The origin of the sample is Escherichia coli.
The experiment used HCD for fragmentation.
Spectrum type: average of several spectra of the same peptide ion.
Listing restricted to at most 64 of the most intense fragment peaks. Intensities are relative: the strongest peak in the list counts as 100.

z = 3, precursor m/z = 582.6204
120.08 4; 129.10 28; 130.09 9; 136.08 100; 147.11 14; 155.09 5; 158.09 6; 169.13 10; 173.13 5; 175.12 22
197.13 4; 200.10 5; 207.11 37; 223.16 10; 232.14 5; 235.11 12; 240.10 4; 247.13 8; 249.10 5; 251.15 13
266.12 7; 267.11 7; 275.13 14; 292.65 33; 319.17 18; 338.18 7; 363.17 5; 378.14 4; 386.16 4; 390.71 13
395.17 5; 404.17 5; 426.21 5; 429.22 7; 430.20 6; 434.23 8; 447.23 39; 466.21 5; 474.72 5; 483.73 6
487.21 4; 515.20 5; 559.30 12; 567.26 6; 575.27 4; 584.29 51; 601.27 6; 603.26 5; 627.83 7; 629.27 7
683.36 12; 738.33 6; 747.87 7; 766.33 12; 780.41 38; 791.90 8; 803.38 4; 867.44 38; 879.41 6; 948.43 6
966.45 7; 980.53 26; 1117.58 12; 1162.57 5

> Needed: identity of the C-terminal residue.
It is arginine (R).

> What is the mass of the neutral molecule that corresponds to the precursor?
Subtract 1.00728 from the m/z and multiply the result by 3: 1744.839 Da.

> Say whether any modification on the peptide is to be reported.
No reportable modification.

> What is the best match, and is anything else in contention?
{"YAQEHHLSPVHQSGR": 0.99}

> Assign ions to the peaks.
175.12: y1
232.14: y2
319.17: y3
447.23: y4
584.29: y5
292.65: y5 2+
683.36: y6
780.41: y7
390.71: y7 2+
867.44: y8
434.23: y8 2+
980.53: y9
1117.58: y10
559.30: y10 2+
627.83: y11 2+
791.90: y14 2+
235.11: b2
363.17: b3
629.27: b5
766.33: b6
879.41: b7
966.45: b8
483.73: b8 2+
1162.57: b10
158.09: y1-NH3
429.22: y4-H2O
430.20: y4-NH3
567.26: y5-NH3
747.87: y13-NH3 2+
948.43: b8-H2O
474.72: b8-H2O 2+
207.11: a2
601.27: a5
738.33: a6
169.13: int. PV-CO
197.13: int. PV
200.10: int. AQ
223.16: int. HL-CO
247.13: int. HH-CO
249.10: int. EH-H2O
251.15: int. HL
266.12: int. HQ
267.11: int. EH
275.13: int. HH
338.18: int. HLS
386.16: int. EHH-H2O
395.17: int. QEH
404.17: int. EHH
466.21: int. AQEH
136.08: immonium Y